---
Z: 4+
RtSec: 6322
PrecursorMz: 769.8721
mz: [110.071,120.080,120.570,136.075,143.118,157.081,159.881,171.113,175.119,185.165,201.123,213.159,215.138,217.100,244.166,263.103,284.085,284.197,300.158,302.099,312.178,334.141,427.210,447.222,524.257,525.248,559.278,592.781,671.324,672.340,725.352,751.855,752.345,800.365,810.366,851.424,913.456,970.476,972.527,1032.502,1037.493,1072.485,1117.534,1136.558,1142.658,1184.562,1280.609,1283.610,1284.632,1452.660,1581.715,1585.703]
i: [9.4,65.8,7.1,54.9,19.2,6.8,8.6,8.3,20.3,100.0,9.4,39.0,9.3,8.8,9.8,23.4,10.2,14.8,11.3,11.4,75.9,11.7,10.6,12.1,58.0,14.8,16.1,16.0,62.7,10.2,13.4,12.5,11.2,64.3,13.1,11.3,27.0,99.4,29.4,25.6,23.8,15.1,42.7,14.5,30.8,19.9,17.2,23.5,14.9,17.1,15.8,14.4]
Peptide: VLFDAVC[Carbamidomethyl]NHLNLVEGDYFGLEFPDHR, confident
Modifications: carbamidomethylation on C7
Calculated mass: 3075.4549 Da
Mass error: +1.4 ppm
Share of listed intensity explained: 72%
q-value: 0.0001
From protein: FERM, ARHGEF and pleckstrin domain-containing protein 1 (Farp1, F1LYQ8)
Protein's organism: Rattus norvegicus
Observed mass: 3075.459 Da
Residues the ladder does not order: V1-L2, F3-C7, N8-N11, L12-V13, G15-D16
Fragment matches: Imm-H (110.071), Imm-F (120.080), Imm-Y (136.075), internal AV-CO (143.118), internal AV (171.113), y1 (175.119), a2 (185.165), b2 (213.159), internal FD (263.103), internal GLE (300.158), internal EGD (302.099), y2 (312.178), internal FDA (334.141), y3 (427.210), internal LFDA (447.222), y4 (524.257), y9++ (559.278), y5 (671.324), y6 (800.365), y7 (913.456), y8 (970.476), y9 (1117.534), y19++ (1136.558), y10 (1280.609), b11 (1283.610), y12 (1452.660), y13 (1581.715)

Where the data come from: The biological material was derived from Rattus norvegicus. DSG-crosslinked tissue lysates immunoprecipitated (anti-Arc antibody or nanobody), SDS-PAGE, Coomassie-stained bands excised, in-gel trypsin digest; nanoLC C18 with Exploris 480, FAIMS (CV -45/-65 V), DDA. For digestion, trypsin was used. Spectra from Orbitrap Exploris 480, fragmentation method HCD.